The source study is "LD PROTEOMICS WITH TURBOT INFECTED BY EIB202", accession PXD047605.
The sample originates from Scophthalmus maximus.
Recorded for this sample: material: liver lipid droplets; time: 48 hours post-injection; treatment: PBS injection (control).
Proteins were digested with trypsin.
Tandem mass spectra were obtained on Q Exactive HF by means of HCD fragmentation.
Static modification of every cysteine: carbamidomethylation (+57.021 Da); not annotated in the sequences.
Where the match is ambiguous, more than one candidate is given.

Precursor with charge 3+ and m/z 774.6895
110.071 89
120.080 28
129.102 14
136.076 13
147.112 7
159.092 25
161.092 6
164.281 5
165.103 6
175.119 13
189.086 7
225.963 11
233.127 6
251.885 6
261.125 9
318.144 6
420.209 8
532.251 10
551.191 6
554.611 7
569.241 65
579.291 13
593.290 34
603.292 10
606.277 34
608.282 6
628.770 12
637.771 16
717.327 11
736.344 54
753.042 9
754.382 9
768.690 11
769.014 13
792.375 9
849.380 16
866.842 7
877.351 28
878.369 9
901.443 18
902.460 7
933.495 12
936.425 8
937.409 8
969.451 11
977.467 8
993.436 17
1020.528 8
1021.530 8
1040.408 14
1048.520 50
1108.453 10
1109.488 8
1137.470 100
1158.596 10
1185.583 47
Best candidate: DNRPTVAFFHPYCNAGGGGER, 99%
Modified residues: only the fixed ones | Matched intensity: 68% | Backbone bonds with an ion: 11 of 20 | Taxon: Scophthalmus maximus | Neutral mass: 2321.047 Da
Fragment matches: 175.119 y1 | 532.251 y6 | 603.292 y7 | 717.327 y8 | 877.351 y9 | 1040.408 y10 | 1137.470 y11 | 569.241 y11 2+ | 637.771 y12 2+ | 736.344 y20 3+ | 754.382 b7 | 901.443 b8 | 1048.520 b9 | 1185.583 b10 | 593.290 b10 2+ | 628.770 y12-H2O 2+ | 1020.528 a9 | 768.690 precursor-H2O 3+ | 769.014 precursor-NH3 3+ | 233.127 internal-PY-CO | 261.125 internal-PY | 110.071 immonium H | 120.080 immonium F | 136.076 immonium Y | 1021.530 a9 13C